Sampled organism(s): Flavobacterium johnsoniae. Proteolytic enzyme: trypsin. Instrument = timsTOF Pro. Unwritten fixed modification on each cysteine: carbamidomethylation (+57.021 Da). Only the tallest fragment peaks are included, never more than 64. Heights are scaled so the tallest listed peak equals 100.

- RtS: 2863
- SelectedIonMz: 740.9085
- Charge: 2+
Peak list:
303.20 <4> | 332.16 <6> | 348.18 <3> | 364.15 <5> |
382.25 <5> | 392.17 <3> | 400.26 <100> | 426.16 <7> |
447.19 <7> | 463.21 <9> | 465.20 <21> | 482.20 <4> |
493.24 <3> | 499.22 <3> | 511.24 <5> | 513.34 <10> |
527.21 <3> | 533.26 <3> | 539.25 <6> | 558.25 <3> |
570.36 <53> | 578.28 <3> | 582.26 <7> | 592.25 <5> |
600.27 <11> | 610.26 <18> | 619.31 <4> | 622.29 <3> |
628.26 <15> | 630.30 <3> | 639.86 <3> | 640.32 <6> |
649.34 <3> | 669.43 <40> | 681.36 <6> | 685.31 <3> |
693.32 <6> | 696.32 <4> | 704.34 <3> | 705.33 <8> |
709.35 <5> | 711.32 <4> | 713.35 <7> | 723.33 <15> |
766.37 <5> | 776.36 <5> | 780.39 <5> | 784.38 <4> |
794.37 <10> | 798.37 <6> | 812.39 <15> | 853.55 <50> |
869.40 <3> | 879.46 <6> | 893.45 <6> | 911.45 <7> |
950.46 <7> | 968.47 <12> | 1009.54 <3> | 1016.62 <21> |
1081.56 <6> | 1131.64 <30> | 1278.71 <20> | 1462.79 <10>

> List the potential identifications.
TTFDYLAVGIPVGK (0.99)

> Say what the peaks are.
{"303.20": "y3", "400.26": "y4", "513.34": "y5", "570.36": "y6", "669.43": "y7", "853.55": "y9", "1016.62": "y10", "1131.64": "y11", "1278.71": "y12", "639.86": "y12++", "465.20": "b4", "628.26": "b5", "812.39": "b7", "911.45": "b8", "968.47": "b9", "1081.56": "b10", "382.25": "y4-H2O", "332.16": "b3-H2O", "447.19": "b4-H2O", "610.26": "b5-H2O", "723.33": "b6-H2O", "794.37": "b7-H2O", "893.45": "b8-H2O", "950.46": "b9-H2O", "600.27": "a5", "364.15": "int TFD", "426.16": "int FDY", "539.25": "int FDYL"}